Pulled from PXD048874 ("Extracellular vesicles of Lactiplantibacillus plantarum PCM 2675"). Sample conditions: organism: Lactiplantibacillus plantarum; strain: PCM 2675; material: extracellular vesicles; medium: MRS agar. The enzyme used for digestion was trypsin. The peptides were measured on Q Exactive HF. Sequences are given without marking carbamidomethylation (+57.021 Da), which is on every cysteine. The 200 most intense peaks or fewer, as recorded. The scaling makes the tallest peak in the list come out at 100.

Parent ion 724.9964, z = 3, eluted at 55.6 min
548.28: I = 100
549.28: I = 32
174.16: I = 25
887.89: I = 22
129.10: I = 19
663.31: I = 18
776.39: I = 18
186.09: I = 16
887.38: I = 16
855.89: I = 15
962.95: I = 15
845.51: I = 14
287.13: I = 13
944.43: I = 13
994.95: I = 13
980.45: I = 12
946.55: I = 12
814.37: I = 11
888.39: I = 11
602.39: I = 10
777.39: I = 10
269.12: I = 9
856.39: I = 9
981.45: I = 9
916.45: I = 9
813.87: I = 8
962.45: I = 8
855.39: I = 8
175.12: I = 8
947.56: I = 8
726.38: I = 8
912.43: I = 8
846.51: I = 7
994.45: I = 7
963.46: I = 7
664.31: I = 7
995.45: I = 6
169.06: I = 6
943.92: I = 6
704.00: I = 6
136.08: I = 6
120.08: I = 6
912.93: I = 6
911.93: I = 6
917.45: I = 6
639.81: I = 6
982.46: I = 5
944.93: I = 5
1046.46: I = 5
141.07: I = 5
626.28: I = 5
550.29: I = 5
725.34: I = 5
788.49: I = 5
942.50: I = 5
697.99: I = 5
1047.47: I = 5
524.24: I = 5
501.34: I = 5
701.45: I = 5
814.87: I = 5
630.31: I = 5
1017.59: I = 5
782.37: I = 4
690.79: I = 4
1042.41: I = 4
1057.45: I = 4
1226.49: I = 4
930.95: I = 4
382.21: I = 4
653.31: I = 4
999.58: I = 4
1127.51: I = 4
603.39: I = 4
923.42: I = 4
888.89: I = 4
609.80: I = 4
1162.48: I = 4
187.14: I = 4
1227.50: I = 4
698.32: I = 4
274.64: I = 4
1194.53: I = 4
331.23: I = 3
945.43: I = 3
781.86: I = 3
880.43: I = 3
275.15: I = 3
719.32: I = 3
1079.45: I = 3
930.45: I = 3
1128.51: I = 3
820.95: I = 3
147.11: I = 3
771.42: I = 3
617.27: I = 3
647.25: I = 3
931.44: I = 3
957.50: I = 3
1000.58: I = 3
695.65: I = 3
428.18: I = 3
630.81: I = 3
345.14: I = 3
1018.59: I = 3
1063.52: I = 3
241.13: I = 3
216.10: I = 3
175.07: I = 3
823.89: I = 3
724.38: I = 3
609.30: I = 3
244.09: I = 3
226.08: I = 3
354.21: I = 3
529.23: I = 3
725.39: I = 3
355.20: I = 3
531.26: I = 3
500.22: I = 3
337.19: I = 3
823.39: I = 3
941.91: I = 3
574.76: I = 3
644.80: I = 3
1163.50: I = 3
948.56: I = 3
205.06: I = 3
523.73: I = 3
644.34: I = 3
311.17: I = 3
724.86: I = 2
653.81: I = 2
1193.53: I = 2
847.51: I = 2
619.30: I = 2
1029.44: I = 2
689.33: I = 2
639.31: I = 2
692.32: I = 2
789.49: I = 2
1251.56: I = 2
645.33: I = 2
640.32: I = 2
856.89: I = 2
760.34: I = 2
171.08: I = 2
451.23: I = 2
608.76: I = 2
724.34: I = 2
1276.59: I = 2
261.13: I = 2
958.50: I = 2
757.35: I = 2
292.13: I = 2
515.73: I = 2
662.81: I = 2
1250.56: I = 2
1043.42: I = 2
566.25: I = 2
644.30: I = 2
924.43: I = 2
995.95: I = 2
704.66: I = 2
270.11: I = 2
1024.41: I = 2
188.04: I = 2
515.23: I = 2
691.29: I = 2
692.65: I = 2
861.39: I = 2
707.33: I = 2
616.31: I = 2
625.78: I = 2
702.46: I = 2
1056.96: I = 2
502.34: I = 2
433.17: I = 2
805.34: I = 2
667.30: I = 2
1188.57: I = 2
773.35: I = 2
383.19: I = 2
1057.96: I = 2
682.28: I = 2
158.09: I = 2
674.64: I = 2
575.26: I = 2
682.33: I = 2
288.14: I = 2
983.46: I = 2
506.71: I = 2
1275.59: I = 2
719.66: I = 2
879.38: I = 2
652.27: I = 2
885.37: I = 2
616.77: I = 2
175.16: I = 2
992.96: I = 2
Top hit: ANTLM(ox)NRNDFGM(ox)LDPFER
Chance of being right: 99%
Modified residues: oxidation on M5 and oxidation on M12
Chemical formula: C91H141N27O31S2
Calculated monoisotopic mass: 2171.9728 Da
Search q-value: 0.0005
Precursor neutral mass: 2171.967 Da
Matched peaks:
| m/z | ion |
|---|---|
| 175.12 | y1 +R |
| 451.23 | y3 +FE |
| 548.28 | y4 +P |
| 274.64 | y4^2 |
| 663.31 | y5 +D |
| 776.39 | y6 +L |
| 923.42 | y7 +M(ox) |
| 980.45 | y8 +G |
| 1127.51 | y9 +F |
| 813.87 | y13^2 |
| 887.38 | y14^2 +M(ox) |
| 943.92 | y15^2 +L |
| 994.45 | y16^2 +T |
| 186.09 | b2 +AN |
| 287.13 | b3 +T |
| 1046.46 | b9 |
| 523.73 | b9^2 |
| 1193.53 | b10 +F |
| 1250.56 | b11 +G |
| 625.78 | b11^2 |
| 531.26 | y4-NH3 |
| 916.45 | y8-CH4SO |
| 1063.52 | y9-CH4SO |
| 781.86 | y13-CH4SO^2 |
| 855.39 | y14-CH4SO^2 |
| 911.93 | y15-CH4SO^2 |
| 962.45 | y16-CH4SO^2 |
| 169.06 | b2-NH3 |
| 269.12 | b3-H2O |
| 270.11 | b3-NH3 |
| 382.21 | b4-H2O |
| 383.19 | b4-NH3 |
| 982.46 | b9-CH4SO |
| 1029.44 | b9-NH3 |
| 515.23 | b9-NH3^2 |
| 616.77 | b11-H2O^2 |
| 617.27 | b11-NH3^2 |
| 690.79 | b12-NH3^2 |
| 158.09 | a2 |
| 719.32 | precursor-NH3^3 |
| 205.06 | int GM(ox) |
| 216.10 | int NT |
| 261.13 | int LM(ox) |
| 433.17 | int GM(ox)LD |
| 500.22 | int NRND |
| 120.08 | Imm-F |
| 288.14 | b3 13C |
| 515.73 | b9-NH3^2 13C |
| 549.28 | y4 13C |
| 550.29 | y4 13C2 |
| 664.31 | y5 13C |
| 691.29 | b12-NH3^2 13C |
| 777.39 | y6 13C |
| 782.37 | y13-CH4SO^2 13C |
| 814.37 | y13^2 13C |
| 814.87 | y13^2 13C2 |
| 855.89 | y14-CH4SO^2 13C |
| 856.39 | y14-CH4SO^2 13C2 |
| 856.89 | y14-CH4SO^2 13C3 |
| 887.89 | y14^2 13C |
| 888.39 | y14^2 13C2 |
| 888.89 | y14^2 13C3 |
| 912.43 | y15-CH4SO^2 13C |
| 912.93 | y15-CH4SO^2 13C2 |
| 917.45 | y8-CH4SO 13C |
| 924.43 | y7 13C |
| 944.43 | y15^2 13C |
| 944.93 | y15^2 13C2 |
| 945.43 | y15^2 13C3 |
| 962.95 | y16-CH4SO^2 13C |
| 963.46 | y16-CH4SO^2 13C2 |
| 981.45 | y8 13C |
| 983.46 | b9-CH4SO 13C |
| 994.95 | y16^2 13C |
| 995.45 | y16^2 13C2 |
| 995.95 | y16^2 13C3 |
| 1047.47 | b9 13C |
| 1128.51 | y9 13C |
| 1194.53 | b10 13C |
| 1251.56 | b11 13C |